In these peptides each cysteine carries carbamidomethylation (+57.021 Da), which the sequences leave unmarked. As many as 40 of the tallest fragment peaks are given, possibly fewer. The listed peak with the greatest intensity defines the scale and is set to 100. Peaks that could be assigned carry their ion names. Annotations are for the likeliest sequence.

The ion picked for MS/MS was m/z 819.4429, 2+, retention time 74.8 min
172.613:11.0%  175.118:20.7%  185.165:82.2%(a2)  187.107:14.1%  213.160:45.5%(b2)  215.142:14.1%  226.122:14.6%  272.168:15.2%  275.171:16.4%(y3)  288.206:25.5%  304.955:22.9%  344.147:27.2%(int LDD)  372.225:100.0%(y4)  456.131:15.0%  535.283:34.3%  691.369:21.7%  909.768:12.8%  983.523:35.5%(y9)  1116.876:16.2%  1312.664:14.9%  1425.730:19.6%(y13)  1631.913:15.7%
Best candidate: VILDDVTLSFYPGAK
Est. probability: 90%
Chemical formula: C77H120N16O23; Calculated mass: 1636.8712 Da; Mass error: +0.0 ppm; Bonds covered: 4 of 14; Precursor neutral mass: 1636.871 Da

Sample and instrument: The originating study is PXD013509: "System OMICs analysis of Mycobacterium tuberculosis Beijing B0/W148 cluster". The origin of the sample is Mycobacterium tuberculosis. Cells grown statically in Middlebrook 7H9 with OADC, bead-beating lysis, SDS/DTT, 1D SDS-PAGE, in-gel trypsin digestion (fractionated or total load), C18 cleanup; nano-LC C18 with Q Exactive HF, data-dependent top-25 HCD. Conditions of this sample: material: cells; medium: Middlebrook 7H9 with OADC; extract: whole-cell lysate, in-gel trypsin digest. The peptides result from digestion with trypsin.